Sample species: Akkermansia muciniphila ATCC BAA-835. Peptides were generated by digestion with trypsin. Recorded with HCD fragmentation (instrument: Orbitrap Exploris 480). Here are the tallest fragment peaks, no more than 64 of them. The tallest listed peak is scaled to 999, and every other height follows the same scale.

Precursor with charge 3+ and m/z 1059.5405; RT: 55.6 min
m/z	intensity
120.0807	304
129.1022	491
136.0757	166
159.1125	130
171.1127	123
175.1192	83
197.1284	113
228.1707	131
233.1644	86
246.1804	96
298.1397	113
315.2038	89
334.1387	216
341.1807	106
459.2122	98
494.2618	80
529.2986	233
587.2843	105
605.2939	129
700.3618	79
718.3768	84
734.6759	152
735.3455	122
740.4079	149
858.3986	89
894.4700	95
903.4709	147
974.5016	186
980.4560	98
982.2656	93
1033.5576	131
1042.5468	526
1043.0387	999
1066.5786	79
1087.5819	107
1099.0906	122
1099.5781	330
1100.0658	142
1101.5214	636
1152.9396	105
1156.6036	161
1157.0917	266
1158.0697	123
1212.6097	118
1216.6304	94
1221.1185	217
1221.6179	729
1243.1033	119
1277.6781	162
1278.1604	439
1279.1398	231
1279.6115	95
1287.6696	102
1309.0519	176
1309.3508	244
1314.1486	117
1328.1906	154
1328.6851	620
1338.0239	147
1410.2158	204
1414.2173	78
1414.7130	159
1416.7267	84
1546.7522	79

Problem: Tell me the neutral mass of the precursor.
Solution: The value is 3175.600 Da, the product of (m/z − 1.00728) and 3.

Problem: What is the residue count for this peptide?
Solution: 28 residues.

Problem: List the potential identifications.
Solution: LGSTYTIEDIPAELKEEAELAYHELVSR
How sure: near certain

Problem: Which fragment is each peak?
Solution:
- y18++, 1042.5468
- b23-NH3++, 1279.1398
- y21++, 1221.1185
- y8, 974.5016
- immonium Y, 136.0757
- y22++, 1277.6781
- y20++, 1156.6036
- y23++, 1328.1906
- y6, 740.4079
- y7, 903.4709
- b6-H2O, 605.2939
- b2, 171.1127
- y19++, 1099.0906
- y21-NH3++, 1212.6097
- internal-PAE, 298.1397
- y9, 1087.5819
- b4-H2O, 341.1807
- y11, 1287.6696
- b9, 980.4560
- internal-TIED, 459.2122
- y10, 1216.6304
- b7-H2O, 718.3768
- y12, 1416.7267
- y1, 175.1192

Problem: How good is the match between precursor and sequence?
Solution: The computed m/z is 1059.5381; the error is therefore +2.3 ppm.

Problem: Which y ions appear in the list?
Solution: y1, y6, y7, y8, y9, y10, y11, y12, y18, y19, y20, y21, y22 and y23.

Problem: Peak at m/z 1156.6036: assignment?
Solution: m/z 1156.6036 = y20++; the last 20 residues (DIPAELKEEAELAYHELVSR), charge 2+.